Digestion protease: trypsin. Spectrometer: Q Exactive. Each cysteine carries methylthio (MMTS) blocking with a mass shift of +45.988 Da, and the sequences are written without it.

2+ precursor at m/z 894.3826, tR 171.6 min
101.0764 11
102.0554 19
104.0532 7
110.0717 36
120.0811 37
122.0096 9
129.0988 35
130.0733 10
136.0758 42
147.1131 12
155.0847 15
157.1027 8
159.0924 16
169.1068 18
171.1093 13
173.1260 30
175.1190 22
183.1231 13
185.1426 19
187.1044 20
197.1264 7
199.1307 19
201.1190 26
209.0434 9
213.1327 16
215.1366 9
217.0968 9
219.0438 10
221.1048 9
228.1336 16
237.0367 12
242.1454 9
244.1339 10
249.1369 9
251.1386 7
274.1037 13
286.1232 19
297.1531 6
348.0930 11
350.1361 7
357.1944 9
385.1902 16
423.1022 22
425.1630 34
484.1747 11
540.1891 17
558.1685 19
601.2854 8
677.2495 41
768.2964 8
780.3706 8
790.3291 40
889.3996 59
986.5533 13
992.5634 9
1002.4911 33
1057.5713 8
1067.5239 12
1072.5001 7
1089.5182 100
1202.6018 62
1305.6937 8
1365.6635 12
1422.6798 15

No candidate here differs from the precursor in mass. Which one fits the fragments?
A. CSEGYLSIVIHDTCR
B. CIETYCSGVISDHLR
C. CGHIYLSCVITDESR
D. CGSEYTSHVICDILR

Candidate A. Per candidate, the matched b and y ions number 13 for A, 1 for B, 1 for C and 4 for D.

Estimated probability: 99%
Peak annotations: 102.0554 -> imm(E), 110.0717 -> imm(H), 122.0096 -> a1+, 136.0758 -> imm(Y), 175.1190 -> y1+, 209.0434 -> a2+, 237.0367 -> b2+, 274.1037 -> internal-SEG, 350.1361 -> internal-EGY, 423.1022 -> b4+, 425.1630 -> y3+, 540.1891 -> y4+, 677.2495 -> y5+, 790.3291 -> y6+, 889.3996 -> y7+, 1002.4911 -> y8+, 1072.5001 -> y9-NH3+, 1089.5182 -> y9+, 1202.6018 -> y10+, 1365.6635 -> y11+, 1422.6798 -> y12+